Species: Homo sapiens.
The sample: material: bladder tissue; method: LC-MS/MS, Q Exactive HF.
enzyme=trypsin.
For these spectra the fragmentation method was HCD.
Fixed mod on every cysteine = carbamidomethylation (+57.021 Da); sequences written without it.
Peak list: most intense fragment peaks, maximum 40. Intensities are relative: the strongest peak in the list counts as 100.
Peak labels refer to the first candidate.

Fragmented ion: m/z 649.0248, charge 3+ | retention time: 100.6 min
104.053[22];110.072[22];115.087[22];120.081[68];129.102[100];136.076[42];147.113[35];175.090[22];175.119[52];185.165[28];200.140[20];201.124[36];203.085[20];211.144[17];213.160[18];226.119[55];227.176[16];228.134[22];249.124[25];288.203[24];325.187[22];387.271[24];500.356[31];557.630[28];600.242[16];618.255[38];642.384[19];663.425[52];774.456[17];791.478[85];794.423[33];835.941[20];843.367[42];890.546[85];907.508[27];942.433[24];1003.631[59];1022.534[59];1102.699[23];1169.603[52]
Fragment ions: 175.119 y1; 288.203 y2; 387.271 y3; 500.356 y4; 663.425 y5; 791.478 y6; 890.546 y7; 1003.631 y8; 1102.699 y9; 907.508 y17^2; 203.085 b2; 618.255 b7; 843.367 b9; 942.433 b10; 774.456 y6-NH3; 600.242 b7-H2O; 175.090 a2; 185.165 internal VL-CO; 200.140 internal QV-CO; 213.160 internal VL; 226.119 internal PQ; 228.134 internal QV; 325.187 internal PQV; 104.053 immonium M; 136.076 immonium Y
Assignment: MAASGAEPQVLVQYLVLR
Chance of being right: 99%
PTMs: none; Calculated monoisotopic mass: 1944.0503 Da; Error: +1.2 ppm; Bonds covered: 12 of 17; Order taken from the database: A3-E7, P8-Q9